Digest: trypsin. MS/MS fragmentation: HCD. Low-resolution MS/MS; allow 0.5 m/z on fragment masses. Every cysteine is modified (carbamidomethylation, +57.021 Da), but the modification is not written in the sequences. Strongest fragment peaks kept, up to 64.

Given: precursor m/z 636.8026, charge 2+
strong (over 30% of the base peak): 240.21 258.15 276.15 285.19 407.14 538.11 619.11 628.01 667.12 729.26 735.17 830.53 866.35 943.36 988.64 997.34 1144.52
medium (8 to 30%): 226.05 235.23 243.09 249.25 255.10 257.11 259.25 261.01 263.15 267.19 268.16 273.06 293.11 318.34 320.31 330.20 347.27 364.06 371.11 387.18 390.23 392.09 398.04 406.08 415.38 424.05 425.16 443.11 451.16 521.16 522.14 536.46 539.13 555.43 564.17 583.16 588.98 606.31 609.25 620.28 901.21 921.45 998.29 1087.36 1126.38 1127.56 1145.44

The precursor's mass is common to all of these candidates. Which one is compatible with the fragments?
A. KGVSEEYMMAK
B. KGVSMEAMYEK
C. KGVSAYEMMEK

C, KGVSAYEMMEK. Count the b and y ions that match: 8 for A, 10 for B and 19 for C.

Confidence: 99%
Ion assignments: a3 (257.11), b3-H2O (267.19), y2 (276.15), b3 (285.19), y3 (407.14), b5-H2O (425.16), b5 (443.11), y7^2 (451.16), y4-NH3 (521.16), y4 (538.11), y4 M+1 (539.13), b6 (606.31), precursor-H2O^2 (628.01), y5 (667.12), b7 (735.17), y6 (830.53), b8 (866.35), y7 (901.21), y8 (988.64), b9 (997.34), b9 M+1 (998.29), y9 (1087.36), b10 (1126.38), y10 (1144.52), y10 M+1 (1145.44)